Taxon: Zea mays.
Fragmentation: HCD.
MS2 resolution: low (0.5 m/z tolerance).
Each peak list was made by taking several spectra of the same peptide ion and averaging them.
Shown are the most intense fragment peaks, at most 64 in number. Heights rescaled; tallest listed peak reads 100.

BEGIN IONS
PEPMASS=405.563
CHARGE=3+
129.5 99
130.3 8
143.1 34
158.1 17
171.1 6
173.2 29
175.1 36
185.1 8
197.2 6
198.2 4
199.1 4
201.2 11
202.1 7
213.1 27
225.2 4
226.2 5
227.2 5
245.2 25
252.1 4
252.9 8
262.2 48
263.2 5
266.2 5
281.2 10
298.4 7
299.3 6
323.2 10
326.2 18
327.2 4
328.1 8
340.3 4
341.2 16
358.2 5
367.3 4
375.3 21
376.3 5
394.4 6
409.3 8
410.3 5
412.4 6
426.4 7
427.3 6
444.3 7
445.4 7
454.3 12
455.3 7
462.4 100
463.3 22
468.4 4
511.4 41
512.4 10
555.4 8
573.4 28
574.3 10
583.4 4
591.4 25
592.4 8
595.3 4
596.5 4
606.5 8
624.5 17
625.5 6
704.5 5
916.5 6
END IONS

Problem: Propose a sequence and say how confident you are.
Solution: GLKPDIESLSR - firm

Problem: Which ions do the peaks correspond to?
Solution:
175.1 → y1
262.2 → y2
375.3 → y3
462.4 → y4
591.4 → y5
704.5 → y6
916.5 → y8
171.1 → b2
511.4 → b5
624.5 → b6
158.1 → y1-NH3
245.2 → y2-NH3
358.2 → y3-NH3
444.3 → y4-H2O
573.4 → y5-H2O
281.2 → b3-H2O
606.5 → b6-H2O
143.1 → a2
376.3 → y3 isotope
463.3 → y4 isotope
512.4 → b5 isotope
574.3 → y5-H2O isotope
592.4 → y5 isotope
625.5 → b6 isotope

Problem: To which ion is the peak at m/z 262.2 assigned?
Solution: Peak at m/z 262.2, assigned y2: the last 2 residues (SR), charge 1+.